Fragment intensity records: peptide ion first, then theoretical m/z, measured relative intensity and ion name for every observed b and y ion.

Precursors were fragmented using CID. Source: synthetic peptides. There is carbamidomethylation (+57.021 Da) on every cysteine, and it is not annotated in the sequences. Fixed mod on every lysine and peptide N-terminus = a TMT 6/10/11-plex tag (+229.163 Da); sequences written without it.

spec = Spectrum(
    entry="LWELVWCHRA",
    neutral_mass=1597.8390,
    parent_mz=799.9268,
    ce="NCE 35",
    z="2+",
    mz=[1353.698, 1256.599, 1216.639, 1070.520, 1056.608, 941.477, 870.529, 828.393, 771.460, 755.403, 729.325, 677.352, 658.376, 628.803, 543.246, 535.764, 529.334, 471.242, 383.215, 365.166, 343.254, 246.156],
    abundance=[44, 622, 100, 300, 189, 433, 556, 233, 1000, 678, 589, 89, 511, 44, 167, 11, 189, 44, 56, 56, 467, 11],
    assignment=["b8", "y9", "b7", "y8", "b6", "y7", "b5", "y6", "b4", "b9++", "y5", "b8++", "b3", "y9++", "y4", "y8++", "b2", "y7++", "y3", "y5++", "b1", "y2"]
)

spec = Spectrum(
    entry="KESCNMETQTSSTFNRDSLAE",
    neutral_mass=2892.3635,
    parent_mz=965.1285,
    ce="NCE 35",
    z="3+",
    mz=[1685.761, 1667.813, 1566.766, 1556.719, 1455.671, 1438.707, 1373.662, 1337.659, 1327.612, 1281.602, 1238.086, 1226.565, 1208.617, 1180.572, 1153.979, 1139.533, 1102.522, 1077.576, 1052.501, 1045.941, 1045.500, 971.966, 951.453, 921.442, 877.926, 843.384, 834.410, 804.385, 803.503, 783.886, 728.339, 719.857, 716.471, 690.342, 669.333, 604.812, 587.428, 539.292, 482.270, 402.255, 358.739],
    abundance=[54, 18, 36, 196, 89, 125, 107, 286, 411, 232, 161, 500, 125, 143, 18, 357, 89, 89, 232, 36, 71, 54, 143, 161, 339, 107, 464, 250, 36, 857, 143, 446, 71, 89, 1000, 250, 71, 286, 71, 36, 71],
    assignment=["y15", "b10", "b9", "y14", "y13", "b8", "b20++", "b7", "y12", "b18++", "b17++", "y11", "b6", "b16++", "y20++", "y10", "b15++", "b5", "y9", "y18++", "b14++", "b13++", "y8", "b12++", "b11++", "y15++", "b10++", "y7", "b3", "b9++", "y13++", "b8++", "b2", "y6", "b7++", "b6++", "b1", "b5++", "b4++", "b3++", "b2++"]
)

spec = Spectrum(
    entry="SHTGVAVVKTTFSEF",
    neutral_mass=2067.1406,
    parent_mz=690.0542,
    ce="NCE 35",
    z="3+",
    mz=[1286.719, 1187.651, 1088.583, 980.573, 952.038, 887.517, 881.504, 876.480, 844.001, 807.951, 782.436, 770.467, 757.427, 731.325, 728.916, 719.943, 711.399, 679.382, 669.419, 630.277, 612.330, 594.329, 555.309, 544.795, 529.229, 490.790, 454.261, 441.256, 391.722, 382.161, 356.203, 317.202, 306.669, 295.129, 278.158],
    abundance=[10, 60, 100, 20, 120, 220, 50, 30, 660, 20, 60, 540, 20, 130, 10, 340, 70, 90, 1000, 90, 60, 70, 40, 20, 130, 160, 30, 330, 360, 70, 130, 10, 40, 20, 10],
    assignment=["y9", "y8", "y7", "b8", "b14++", "b13++", "b7", "y14++", "b12++", "y13++", "b6", "b11++", "y12++", "y6", "y11++", "b10++", "b5", "y10++", "b9++", "y5", "b4", "y8++", "b3", "y7++", "y4", "b8++", "b2", "b7++", "b6++", "y3", "b5++", "b1", "b4++", "y2", "b3++"]
)

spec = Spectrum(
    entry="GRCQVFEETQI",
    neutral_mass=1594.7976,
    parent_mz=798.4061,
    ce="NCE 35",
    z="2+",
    mz=[1336.652, 1309.620, 1235.604, 1106.561, 977.519, 830.450, 766.362, 732.859, 731.382, 668.829, 655.314, 619.293, 618.306, 553.784, 490.251, 489.263, 443.293, 415.729, 361.208],
    abundance=[60, 10, 80, 80, 70, 90, 90, 1000, 50, 200, 50, 70, 430, 180, 30, 40, 20, 20, 10],
    assignment=["b9", "y10", "b8", "b7", "b6", "b5", "y6", "b10++", "b4", "b9++", "y10++", "y5", "b8++", "b7++", "y4", "b6++", "b2", "b5++", "y3"]
)

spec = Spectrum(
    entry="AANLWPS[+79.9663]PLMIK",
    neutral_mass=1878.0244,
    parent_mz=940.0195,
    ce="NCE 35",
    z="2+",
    mz=[1578.832, 1507.795, 1503.763, 1393.752, 1390.679, 1280.668, 1259.639, 1094.588, 1049.502, 997.535, 882.503, 830.537, 789.919, 785.451, 733.484, 620.400, 599.371, 489.360, 486.287, 376.276, 372.244, 301.207],
    abundance=[10, 10, 80, 20, 40, 60, 30, 380, 10, 290, 290, 640, 20, 1000, 20, 70, 350, 110, 130, 150, 30, 20],
    assignment=["y11", "y10", "b11", "y9", "b10", "y8", "b9", "y7", "b7", "y6", "b6", "y5", "y11++", "b5", "y4", "y3", "b4", "y2", "b3", "y1", "b2", "b1"]
)

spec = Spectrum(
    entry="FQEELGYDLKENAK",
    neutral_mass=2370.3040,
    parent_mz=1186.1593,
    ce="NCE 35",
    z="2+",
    mz=[1996.043, 1925.006, 1867.021, 1810.963, 1737.979, 1681.920, 1608.936, 1495.852, 1438.831, 1324.662, 1275.767, 1211.578, 1160.740, 1096.551, 1047.656, 998.525, 998.044, 963.006, 934.014, 933.488, 905.985, 876.466, 869.493, 841.464, 804.972, 763.382, 748.430, 719.919, 690.398, 638.387, 634.340, 561.356, 505.297, 447.313, 377.239, 376.276],
    abundance=[90, 50, 40, 80, 80, 70, 170, 410, 90, 80, 200, 730, 1000, 110, 190, 230, 30, 150, 140, 270, 120, 260, 20, 30, 130, 500, 50, 50, 100, 10, 220, 150, 120, 70, 80, 70],
    assignment=["b13", "b12", "y12", "b11", "y11", "b10", "y10", "y9", "y8", "b9", "y7", "b8", "y6", "b7", "y5", "b13++", "y13++", "b12++", "y12++", "b6", "b11++", "b5", "y11++", "b10++", "y10++", "b4", "y9++", "y8++", "y4", "y7++", "b3", "y3", "b2", "y2", "b1", "y1"]
)

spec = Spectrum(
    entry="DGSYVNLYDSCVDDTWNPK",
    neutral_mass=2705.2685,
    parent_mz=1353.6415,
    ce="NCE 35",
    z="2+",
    mz=[1955.901, 1933.832, 1841.858, 1832.785, 1728.774, 1717.758, 1602.731, 1565.710, 1503.662, 1450.683, 1363.651, 1256.600, 1203.621, 1181.547, 1141.573, 1104.552, 989.525, 978.509, 874.498, 865.425, 864.890, 773.451, 751.382, 652.314, 587.371, 489.251, 473.328, 402.219, 376.276],
    abundance=[70, 30, 40, 250, 130, 250, 70, 150, 60, 580, 30, 1000, 80, 10, 240, 140, 390, 380, 490, 360, 20, 100, 260, 200, 160, 70, 690, 10, 20],
    assignment=["y14", "b15", "y13", "b14", "y12", "b13", "b12", "y11", "b11", "y10", "y9", "b9", "y8", "y18++", "b8", "y7", "y6", "b7", "y5", "b6", "y12++", "y4", "b5", "b4", "y3", "b3", "y2", "b2", "y1"]
)

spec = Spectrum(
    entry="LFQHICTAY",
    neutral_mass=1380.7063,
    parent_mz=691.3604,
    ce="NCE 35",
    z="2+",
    mz=[1039.467, 1028.555, 868.524, 764.340, 755.440, 627.281, 618.381, 600.823, 565.305, 520.237, 514.781, 514.197, 490.323, 446.703, 434.766, 378.224, 343.254],
    abundance=[36, 73, 964, 73, 655, 55, 327, 854, 655, 164, 1000, 200, 73, 36, 509, 582, 36],
    assignment=["y8", "b6", "b5", "y6", "b4", "y5", "b3", "b8++", "b7++", "y8++", "b6++", "y4", "b2", "y7++", "b5++", "b4++", "b1"]
)

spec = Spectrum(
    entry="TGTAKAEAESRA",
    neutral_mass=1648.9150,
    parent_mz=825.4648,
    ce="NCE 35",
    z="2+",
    mz=[1404.773, 1319.712, 1317.741, 1262.690, 1188.699, 1161.642, 1117.662, 1090.605, 988.619, 917.582, 780.941, 733.348, 702.890, 662.310, 660.359, 659.374, 631.849, 594.853, 581.325, 560.324, 559.335, 545.806, 533.268, 494.813, 489.287, 462.231, 388.239, 333.188, 331.218],
    abundance=[40, 170, 570, 40, 80, 100, 490, 90, 100, 160, 1000, 150, 120, 80, 100, 110, 20, 40, 60, 50, 150, 50, 360, 20, 70, 90, 20, 390, 30],
    assignment=["b10", "y11", "b9", "y10", "b8", "y9", "b7", "y8", "b6", "b5", "b11++", "y7", "b10++", "y6", "y11++", "b9++", "y10++", "b8++", "y9++", "b4", "b7++", "y8++", "y5", "b6++", "b3", "y4", "b2", "y3", "b1"]
)

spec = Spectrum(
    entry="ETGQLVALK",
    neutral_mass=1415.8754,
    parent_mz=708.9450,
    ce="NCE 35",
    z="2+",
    mz=[1058.677, 1041.614, 957.629, 928.530, 900.608, 857.493, 772.549, 758.425, 659.465, 645.341, 560.397, 517.282, 489.360, 460.260, 376.276, 359.213, 330.236],
    abundance=[570, 480, 340, 660, 130, 880, 370, 720, 620, 600, 1000, 130, 540, 170, 640, 340, 10],
    assignment=["y8", "b8", "y7", "b7", "y6", "b6", "y5", "b5", "y4", "b4", "y3", "b3", "y2", "b2", "y1", "b1", "y4++"]
)